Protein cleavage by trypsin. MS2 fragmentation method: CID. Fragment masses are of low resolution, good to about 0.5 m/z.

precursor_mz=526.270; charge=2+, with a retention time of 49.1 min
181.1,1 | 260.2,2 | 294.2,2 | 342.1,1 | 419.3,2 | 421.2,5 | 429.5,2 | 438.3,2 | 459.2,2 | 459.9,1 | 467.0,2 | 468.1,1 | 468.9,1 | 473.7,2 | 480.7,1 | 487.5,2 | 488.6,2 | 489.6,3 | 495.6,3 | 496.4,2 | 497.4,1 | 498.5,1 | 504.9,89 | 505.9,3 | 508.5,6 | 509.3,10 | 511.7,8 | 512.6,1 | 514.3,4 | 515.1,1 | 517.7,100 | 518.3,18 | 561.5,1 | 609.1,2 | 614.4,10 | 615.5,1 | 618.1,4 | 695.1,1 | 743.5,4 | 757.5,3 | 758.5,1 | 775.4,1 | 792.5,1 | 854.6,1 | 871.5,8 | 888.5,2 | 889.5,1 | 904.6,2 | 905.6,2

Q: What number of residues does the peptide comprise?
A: 8 amino acid residues.

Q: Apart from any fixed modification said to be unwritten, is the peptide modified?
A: Yes. Reportable: carbamylation on the N-terminus.

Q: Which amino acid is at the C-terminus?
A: Residue: lysine (K).

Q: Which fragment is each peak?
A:
y5+ 614.4
y6+ 743.5
y7+ 871.5
b3-NH3+ 421.2
b4-NH3+ 518.3
prec-H2O++ 517.7
y5+ 13C 615.5

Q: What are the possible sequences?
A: [Carbamyl]-HQEPAWLK
Estimated confidence: 0.90
Other candidates: none in contention